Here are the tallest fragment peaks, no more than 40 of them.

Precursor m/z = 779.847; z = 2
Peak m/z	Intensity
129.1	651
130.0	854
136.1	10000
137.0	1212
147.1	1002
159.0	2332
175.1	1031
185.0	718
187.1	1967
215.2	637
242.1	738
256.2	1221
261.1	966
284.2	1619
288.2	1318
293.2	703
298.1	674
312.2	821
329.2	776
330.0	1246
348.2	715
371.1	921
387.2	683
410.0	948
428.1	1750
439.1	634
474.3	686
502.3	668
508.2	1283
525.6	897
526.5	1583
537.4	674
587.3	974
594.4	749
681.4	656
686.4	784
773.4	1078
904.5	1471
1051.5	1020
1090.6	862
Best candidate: SVSPWMSVLS[Phospho]EEK
Match confidence: 90%
Other possibilities: SVSPWMS[Phospho]VLSEEK (confidence 10%)
Elemental formula: C65H104N15O25PS
Theoretical neutral mass: 1557.6786 Da
Cleavages seen: 3 of 12
Source protein: Neuronal vesicle trafficking-associated protein 1 (Nsg1, Q62092)
Position in protein: 160-172
Protein's organism: Mus musculus
Neutral mass: 1557.679 Da
Residues whose order the peaks leave open: S1-V2, S3-P4, W5-E12
Fragment annotation (first sequence): [(129.1, "y1-H2O"), (130.0, "y1-NH3"), (147.1, "y1"), (187.1, "b2"), (256.2, "b3-H2O"), (371.1, "b4"), (474.3, "y4-H3PO4"), (587.3, "y5-H3PO4"), (594.4, "y10-H3PO4++"), (686.4, "y6-H3PO4"), (773.4, "y7-H3PO4"), (904.5, "y8-H3PO4"), (1090.6, "y9-H3PO4")]

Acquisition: Sample origin: Mus musculus. The instrument in this experiment was Orbitrap Fusion Lumos. The fragment scans are low resolution (about ±0.5 m/z).